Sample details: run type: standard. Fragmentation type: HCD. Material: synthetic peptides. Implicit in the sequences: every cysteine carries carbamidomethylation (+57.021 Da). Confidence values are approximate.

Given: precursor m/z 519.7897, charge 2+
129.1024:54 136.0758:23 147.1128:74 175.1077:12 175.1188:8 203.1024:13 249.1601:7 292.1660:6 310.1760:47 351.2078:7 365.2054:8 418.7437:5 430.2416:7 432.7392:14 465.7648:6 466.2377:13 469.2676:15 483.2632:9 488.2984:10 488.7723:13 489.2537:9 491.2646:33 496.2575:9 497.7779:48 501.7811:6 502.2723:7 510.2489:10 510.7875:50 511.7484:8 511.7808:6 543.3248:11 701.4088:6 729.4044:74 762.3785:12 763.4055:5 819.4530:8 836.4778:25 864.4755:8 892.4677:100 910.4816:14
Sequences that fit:
* TTARLWYK	0.99
Modifications: none | Chemical formula: C49H75N13O12 | Calculated mass: 1037.5658 Da | Intensity explained: 69% | Bond coverage: 6 of 7 | Residues the ladder does not order: A3-R4
Marked peaks: 129.1024 -> y1-H2O, 136.0758 -> imm. Y, 147.1128 -> y1, 175.1077 -> a2, 203.1024 -> b2, 292.1660 -> y2-H2O, 310.1760 -> y2, 365.2054 -> b6++, 418.7437 -> y6++, 430.2416 -> b4, 469.2676 -> y7++, 496.2575 -> y3, 510.7875 -> parent-H2O++, 543.3248 -> b5, 701.4088 -> a6, 729.4044 -> b6, 819.4530 -> y6-NH3, 836.4778 -> y6, 864.4755 -> a7, 892.4677 -> b7